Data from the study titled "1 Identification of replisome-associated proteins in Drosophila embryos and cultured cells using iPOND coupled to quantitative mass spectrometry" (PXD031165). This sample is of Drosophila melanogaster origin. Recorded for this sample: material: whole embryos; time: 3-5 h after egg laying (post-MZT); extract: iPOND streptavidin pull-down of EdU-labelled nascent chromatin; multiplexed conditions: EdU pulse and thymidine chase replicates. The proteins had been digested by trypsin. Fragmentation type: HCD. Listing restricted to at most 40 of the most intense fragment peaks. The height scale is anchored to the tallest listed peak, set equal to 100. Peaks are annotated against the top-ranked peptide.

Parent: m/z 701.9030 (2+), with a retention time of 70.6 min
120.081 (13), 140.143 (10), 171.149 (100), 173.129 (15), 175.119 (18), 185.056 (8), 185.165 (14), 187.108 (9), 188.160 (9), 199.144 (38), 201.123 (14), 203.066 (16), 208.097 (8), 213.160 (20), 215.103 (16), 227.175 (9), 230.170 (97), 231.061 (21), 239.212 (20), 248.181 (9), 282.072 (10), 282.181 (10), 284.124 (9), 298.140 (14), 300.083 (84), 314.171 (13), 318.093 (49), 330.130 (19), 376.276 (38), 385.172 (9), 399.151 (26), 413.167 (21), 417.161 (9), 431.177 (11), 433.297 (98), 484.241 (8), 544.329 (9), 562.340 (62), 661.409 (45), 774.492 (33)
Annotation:
a2	171.149
y2	433.297
cleaved tag	230.170
DDS-H2O internal	300.083
y3	562.340
DDS internal	318.093
y4	661.409
y1	376.276
b2	199.144
y5	774.492
DD internal	231.061
LV internal	213.160
VDD internal	330.130
DS internal	203.066
VD internal	215.103
SI-CO internal	173.129
SI internal	201.123
LV-CO internal	185.165
b3	314.171
DDSI internal	431.177
IL internal	227.175
VD-CO internal	187.108
y3-H2O	544.329
VDDS internal	417.161
DS-H2O internal	185.056
Proposed sequence: VVDDSILVEGK[+229.1629] [confident, 99%]
Formula: C59[13C]4H108N13[15N]O21; Intensity explained: 81%; Bonds covered: 7 of 10; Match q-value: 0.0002; From protein: Heat shock protein 26 (Hsp26, P02517); Protein's organism: Drosophila melanogaster; Measured neutral mass: 1401.791 Da; Stretches of unproven order: D4-I6